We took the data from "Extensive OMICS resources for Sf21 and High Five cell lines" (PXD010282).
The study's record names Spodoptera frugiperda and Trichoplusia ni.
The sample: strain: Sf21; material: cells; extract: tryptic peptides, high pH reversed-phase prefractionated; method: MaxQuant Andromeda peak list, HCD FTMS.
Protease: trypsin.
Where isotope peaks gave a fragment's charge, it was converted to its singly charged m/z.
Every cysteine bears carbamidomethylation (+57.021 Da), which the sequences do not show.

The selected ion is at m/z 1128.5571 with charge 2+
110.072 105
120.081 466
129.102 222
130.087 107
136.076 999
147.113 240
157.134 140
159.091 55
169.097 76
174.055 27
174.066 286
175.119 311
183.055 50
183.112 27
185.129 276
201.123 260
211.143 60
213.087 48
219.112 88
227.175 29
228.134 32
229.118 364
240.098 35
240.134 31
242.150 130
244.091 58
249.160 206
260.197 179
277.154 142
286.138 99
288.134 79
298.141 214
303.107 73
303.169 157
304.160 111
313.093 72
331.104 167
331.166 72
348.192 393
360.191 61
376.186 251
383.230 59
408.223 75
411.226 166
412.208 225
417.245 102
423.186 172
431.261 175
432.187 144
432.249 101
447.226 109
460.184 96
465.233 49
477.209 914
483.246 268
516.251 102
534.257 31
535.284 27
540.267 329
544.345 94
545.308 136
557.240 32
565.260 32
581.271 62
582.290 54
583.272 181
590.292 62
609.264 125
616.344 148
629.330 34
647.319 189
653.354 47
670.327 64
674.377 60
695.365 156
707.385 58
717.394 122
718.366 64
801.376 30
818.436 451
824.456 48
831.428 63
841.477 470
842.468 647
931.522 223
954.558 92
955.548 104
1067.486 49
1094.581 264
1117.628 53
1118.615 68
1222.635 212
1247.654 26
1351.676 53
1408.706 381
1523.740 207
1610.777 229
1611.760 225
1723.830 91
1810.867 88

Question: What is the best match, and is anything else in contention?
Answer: DLFASLSNGEQYITTAQLER, secure, 99%

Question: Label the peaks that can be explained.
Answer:
- imm Y, 136.076
- imm F, 120.081
- y7, 818.436
- a3, 348.192
- y12, 1408.706
- b2, 229.118
- y1, 175.119
- y9, 1094.581
- a2, 201.123
- b3, 376.186
- y8, 931.522
- y10, 1222.635
- y5, 616.344
- y4, 545.308
- y6, 717.394
- y2, 304.160
- b4, 447.226
- b5-18, 516.251
- y3, 417.245
- y11, 1351.676
- b6-18, 629.330
- b5, 534.257